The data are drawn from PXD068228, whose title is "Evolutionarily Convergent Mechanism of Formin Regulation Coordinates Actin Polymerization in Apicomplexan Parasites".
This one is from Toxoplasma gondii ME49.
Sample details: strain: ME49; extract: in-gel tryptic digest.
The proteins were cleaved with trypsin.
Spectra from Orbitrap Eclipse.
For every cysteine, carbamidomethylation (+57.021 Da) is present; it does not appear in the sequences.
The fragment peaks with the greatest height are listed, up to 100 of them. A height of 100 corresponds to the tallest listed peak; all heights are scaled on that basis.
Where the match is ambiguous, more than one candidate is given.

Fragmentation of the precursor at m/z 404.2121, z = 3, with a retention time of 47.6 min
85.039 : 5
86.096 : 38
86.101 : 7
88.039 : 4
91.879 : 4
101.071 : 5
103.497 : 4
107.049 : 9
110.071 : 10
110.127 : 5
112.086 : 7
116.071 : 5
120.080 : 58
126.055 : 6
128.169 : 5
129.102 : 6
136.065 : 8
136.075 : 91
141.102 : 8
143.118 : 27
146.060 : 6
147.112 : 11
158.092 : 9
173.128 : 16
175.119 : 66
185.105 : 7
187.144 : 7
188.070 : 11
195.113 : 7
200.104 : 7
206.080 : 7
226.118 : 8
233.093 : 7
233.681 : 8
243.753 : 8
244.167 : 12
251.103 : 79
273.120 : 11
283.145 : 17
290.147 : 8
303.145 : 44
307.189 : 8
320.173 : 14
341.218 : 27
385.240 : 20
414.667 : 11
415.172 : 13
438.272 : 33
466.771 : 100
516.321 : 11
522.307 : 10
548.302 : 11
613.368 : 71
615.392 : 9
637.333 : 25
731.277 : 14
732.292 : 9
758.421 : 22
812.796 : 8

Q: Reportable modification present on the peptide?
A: No, nothing to report.

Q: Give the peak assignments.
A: 175.119 (y1 +R), 290.147 (y2 +D), 516.321 (y4 +LL), 613.368 (y5 +P), 307.189 (y5^2), 385.240 (y6^2 +R), 466.771 (y7^2 +Y), 548.302 (y8^2 +Y), 158.092 (y1-NH3), 273.120 (y2-NH3), 88.039 (a1), 251.103 (a2), 320.173 (int(YR)), 86.096 (imm(L/I)), 112.086 (imm(R-NH3)), 136.075 (imm(Y))

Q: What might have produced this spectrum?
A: DYYRPLLDR (99%)